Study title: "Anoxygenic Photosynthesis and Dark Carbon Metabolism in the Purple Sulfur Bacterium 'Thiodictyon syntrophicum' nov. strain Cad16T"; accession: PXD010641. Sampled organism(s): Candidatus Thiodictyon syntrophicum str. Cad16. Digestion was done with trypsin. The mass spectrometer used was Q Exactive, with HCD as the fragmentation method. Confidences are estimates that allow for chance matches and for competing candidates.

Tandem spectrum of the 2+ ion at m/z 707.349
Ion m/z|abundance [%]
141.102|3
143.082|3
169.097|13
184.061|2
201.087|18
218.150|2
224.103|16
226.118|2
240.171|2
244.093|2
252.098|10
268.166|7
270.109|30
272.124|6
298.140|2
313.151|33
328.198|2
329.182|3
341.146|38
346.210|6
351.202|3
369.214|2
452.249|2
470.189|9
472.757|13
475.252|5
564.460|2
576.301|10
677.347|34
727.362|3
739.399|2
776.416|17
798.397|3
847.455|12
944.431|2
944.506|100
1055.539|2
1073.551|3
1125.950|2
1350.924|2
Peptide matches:
1) (pyro)-QSAAEPAVTTEQAK - almost certain, 99%
Mods: cyclisation to pyroglutamate on the N-terminus; Formula: C59H96N16O24; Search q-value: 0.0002; From protein: peptidylprolyl isomerase (THSYN_23070, A0A2K8UH35); Residues: 167-180; Organism: Candidatus Thiodictyon; Observed mass: 1412.683 Da; Order not shown by the fragments: Q1-A3, A13-K14
Annotated peaks:
- 141.102: int PA-CO
- 143.082: int AA
- 169.097: int PA
- 201.087: int AE
- 218.150: y(2)
- 252.098: b(3)-H2O
- 268.166: int PAV
- 270.109: b(3)
- 272.124: int AAE
- 298.140: int AEP
- 313.151: a(4)
- 328.198: y(3)-H2O
- 329.182: y(3)-NH3
- 341.146: b(4)
- 346.210: y(3)
- 369.214: int PAVT
- 470.189: b(5)
- 472.757: y(9)^2+
- 475.252: y(4)
- 576.301: y(5)
- 677.347: y(6)
- 776.416: y(7)
- 847.455: y(8)
- 944.506: y(9)
- 1055.539: y(10)-H2O
- 1073.551: y(10)